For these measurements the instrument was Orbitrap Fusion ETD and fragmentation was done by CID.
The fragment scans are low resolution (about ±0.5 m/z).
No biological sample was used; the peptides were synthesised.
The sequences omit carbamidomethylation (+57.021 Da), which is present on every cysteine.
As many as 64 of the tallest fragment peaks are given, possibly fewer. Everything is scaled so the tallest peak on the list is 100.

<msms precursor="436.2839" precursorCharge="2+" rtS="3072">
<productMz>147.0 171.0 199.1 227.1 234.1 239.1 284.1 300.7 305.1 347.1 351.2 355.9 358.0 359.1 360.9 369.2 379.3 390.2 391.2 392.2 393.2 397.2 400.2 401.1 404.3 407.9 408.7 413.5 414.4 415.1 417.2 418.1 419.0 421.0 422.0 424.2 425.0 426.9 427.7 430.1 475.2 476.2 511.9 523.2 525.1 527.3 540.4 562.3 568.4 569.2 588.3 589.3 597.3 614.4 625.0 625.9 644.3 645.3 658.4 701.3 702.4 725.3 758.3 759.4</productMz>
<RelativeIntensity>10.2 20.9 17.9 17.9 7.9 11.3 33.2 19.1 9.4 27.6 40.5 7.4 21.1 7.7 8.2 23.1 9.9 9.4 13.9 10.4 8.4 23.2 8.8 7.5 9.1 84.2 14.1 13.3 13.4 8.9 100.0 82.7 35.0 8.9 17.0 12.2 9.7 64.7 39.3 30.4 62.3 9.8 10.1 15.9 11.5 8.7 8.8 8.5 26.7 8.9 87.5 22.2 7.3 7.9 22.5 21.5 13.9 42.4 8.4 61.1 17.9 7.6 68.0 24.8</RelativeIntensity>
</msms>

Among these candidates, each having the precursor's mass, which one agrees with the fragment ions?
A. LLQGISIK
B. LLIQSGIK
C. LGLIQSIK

(C)

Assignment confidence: firm
Peaks accounted for: 147.0 is y1; 171.0 is b2; 284.1 is b3; 347.1 is y3; 351.2 is y6++; 397.2 is b4; 426.9 is precursor-H2O++; 475.2 is y4; 476.2 is y4 iso1; 588.3 is y5; 589.3 is y5 iso1; 701.3 is y6; 702.4 is y6 iso1; 725.3 is b7; 758.3 is y7; 759.4 is y7 iso1